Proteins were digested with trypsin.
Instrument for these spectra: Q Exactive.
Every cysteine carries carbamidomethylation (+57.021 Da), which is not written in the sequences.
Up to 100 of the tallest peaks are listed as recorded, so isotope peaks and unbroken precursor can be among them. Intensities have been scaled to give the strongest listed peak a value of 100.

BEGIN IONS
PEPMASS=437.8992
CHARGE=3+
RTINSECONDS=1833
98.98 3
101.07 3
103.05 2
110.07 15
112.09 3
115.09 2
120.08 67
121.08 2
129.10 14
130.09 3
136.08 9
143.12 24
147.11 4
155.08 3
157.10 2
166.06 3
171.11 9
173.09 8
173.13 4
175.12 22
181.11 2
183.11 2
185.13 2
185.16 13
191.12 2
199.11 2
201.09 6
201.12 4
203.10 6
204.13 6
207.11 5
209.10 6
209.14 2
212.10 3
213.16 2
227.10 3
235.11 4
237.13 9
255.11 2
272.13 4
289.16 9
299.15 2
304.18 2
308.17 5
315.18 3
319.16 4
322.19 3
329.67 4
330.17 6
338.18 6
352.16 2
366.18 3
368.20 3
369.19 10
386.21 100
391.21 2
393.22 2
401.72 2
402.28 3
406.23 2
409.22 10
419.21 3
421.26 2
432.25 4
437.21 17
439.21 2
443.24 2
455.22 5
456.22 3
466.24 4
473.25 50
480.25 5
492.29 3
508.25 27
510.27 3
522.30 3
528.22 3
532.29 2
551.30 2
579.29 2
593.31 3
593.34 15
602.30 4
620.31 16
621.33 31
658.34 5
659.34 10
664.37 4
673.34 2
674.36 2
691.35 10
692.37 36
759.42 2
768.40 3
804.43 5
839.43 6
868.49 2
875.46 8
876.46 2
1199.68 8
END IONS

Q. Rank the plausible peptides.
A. AEVHALAFSPNR
Probability: 0.99

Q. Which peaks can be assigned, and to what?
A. 386.21 [y3] | 120.08 [imm. F] | 473.25 [y4] | 692.37 [b7] | 621.33 [b6] | 508.25 [b5] | 175.12 [y1] | 437.21 [internal EVHA] | 620.31 [y5] | 593.34 [a6] | 110.07 [imm. H] | 369.19 [y3-NH3] | 691.35 [y6] | 237.13 [internal VH] | 289.16 [y2] | 875.46 [y8] | 173.09 [a2] | 209.10 [internal HA] | 839.43 [b8] | 338.18 [y9^3+] | 201.09 [b2] | 480.25 [a5] | 804.43 [y7] | 308.17 [internal VHA] | 207.11 [internal FS-CO] | 664.37 [a7] | 602.30 [y5-H2O] | 272.13 [y2-NH3] | 235.11 [internal FS] | 368.20 [y3-H2O] | 322.19 [internal HAL] | 212.10 [internal PN] | 419.21 [b4-H2O] | 112.09 [imm. R-NH3] | 366.18 [internal EVH] | 121.08 [imm. F isotope] | 393.22 [internal HALA] | 185.13 [internal AL] | 674.36 [b7-H2O] | 181.11 [internal HA-CO] | 876.46 [y8 isotope] | 673.34 [y6-H2O] | 421.26 [internal VHAL] | 209.14 [internal VH-CO]